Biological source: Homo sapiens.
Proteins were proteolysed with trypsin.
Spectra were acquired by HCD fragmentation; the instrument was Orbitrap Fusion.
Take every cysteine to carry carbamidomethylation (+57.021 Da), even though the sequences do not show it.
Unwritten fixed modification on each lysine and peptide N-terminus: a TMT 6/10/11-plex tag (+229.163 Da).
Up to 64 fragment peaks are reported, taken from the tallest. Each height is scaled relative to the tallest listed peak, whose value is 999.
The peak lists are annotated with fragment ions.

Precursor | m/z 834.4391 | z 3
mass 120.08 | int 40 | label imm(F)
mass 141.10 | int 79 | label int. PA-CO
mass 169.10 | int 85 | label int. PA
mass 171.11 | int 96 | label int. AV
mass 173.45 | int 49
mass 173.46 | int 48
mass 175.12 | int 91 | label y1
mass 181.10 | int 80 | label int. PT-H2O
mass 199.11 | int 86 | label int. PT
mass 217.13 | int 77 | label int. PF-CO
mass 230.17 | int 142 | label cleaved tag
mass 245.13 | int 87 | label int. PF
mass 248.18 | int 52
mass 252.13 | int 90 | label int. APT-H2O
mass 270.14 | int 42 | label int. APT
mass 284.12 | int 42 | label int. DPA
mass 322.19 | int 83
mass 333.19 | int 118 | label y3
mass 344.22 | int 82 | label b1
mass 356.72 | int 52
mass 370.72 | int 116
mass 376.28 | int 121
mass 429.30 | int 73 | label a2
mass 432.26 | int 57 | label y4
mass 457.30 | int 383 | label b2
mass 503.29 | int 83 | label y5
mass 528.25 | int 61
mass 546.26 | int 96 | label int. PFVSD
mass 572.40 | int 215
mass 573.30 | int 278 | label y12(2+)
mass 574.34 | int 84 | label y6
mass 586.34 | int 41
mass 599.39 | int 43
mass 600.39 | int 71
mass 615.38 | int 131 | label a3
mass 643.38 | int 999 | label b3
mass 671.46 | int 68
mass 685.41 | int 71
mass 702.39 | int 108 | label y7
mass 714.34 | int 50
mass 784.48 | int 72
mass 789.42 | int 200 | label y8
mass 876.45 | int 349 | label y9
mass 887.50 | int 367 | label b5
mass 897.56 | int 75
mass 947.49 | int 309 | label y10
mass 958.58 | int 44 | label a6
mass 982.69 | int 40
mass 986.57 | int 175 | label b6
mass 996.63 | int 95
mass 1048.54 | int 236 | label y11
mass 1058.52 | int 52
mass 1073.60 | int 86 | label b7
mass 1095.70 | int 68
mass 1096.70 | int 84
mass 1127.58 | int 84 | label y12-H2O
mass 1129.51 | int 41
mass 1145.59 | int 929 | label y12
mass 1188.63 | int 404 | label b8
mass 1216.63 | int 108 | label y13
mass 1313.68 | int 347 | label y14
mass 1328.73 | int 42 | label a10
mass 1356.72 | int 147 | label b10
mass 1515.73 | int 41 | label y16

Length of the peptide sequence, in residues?
It contains 22 residues.

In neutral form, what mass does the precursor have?
Neutral mass: 2500.295 Da; formula: (m/z − 1.00728) × 3.

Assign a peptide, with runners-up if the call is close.
NLWPFVSDPAPTASSQAAVSAR [99%]
Probable second peptide in the scan: IENVVLVVPVK, 2+, precursor 834.05. Ions: 376.28 [y1], 572.40 [y3], 586.34 [b3], 671.46 [y4], 685.41 [b4], 784.48 [b5], 897.56 [b6], 982.69 [y7], 996.63 [b7], 1095.70 [b8]